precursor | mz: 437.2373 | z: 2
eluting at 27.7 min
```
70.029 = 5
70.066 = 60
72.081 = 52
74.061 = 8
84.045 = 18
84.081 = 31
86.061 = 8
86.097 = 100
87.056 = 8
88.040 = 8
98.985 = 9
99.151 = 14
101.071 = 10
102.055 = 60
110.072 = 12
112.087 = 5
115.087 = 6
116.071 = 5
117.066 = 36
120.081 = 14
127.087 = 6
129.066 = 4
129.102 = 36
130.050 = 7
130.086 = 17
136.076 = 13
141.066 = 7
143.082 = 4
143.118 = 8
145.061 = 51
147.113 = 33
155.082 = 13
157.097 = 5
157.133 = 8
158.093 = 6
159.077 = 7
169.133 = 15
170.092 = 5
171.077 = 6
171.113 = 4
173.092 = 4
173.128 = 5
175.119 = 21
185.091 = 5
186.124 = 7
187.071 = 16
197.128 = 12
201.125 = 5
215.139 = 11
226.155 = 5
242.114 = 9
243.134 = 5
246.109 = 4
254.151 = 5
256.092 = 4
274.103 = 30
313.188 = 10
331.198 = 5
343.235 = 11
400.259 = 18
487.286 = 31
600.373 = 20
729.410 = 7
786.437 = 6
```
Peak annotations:
147.113 → y1
343.235 → y3
400.259 → y4
487.286 → y5
600.373 → y6
729.410 → y7
786.437 → y8
145.061 → b2
274.103 → b3
129.102 → y1-H2O
130.086 → y1-NH3
256.092 → b3-H2O
117.066 → a2
246.109 → a3
127.087 → GP-CO internal
155.082 → GP internal
159.077 → GE-CO internal
169.133 → PV-CO internal
173.128 → LS-CO internal
187.071 → GE internal
197.128 → PV internal
201.125 → LS internal
215.139 → EL-CO internal
242.114 → SGP internal
243.134 → EL internal
254.151 → GPV internal
70.066 → imm. P
72.081 → imm. V
84.045 → imm. E-H2O
84.081 → imm. K-NH3
86.097 → imm. L/I
102.055 → imm. E
Proposed peptides:
1. SGELSGPVK, probability 99%
Mods: none | Molecular formula: C37H64N10O14 | Monoisotopic mass: 872.4603 Da | Mass error: -0.3 ppm | Explained intensity: 75% | Bond coverage: 7 of 8 | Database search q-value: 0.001

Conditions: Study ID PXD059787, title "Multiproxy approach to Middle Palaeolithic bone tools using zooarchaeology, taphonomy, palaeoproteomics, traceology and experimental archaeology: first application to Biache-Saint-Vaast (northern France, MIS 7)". Middle Palaeolithic bone tools from an archaeological site in northern France were studied with a combined zooarchaeological, taphonomic, palaeoproteomic, use-wear and experimental approach. Palaeoproteomics was used to identify the animal taxa (bovids, rhinoceroses, cervids) chosen as raw material for the tools. Each run is one archaeological bone specimen. The proteins had been digested by trypsin. Frag. method: HCD.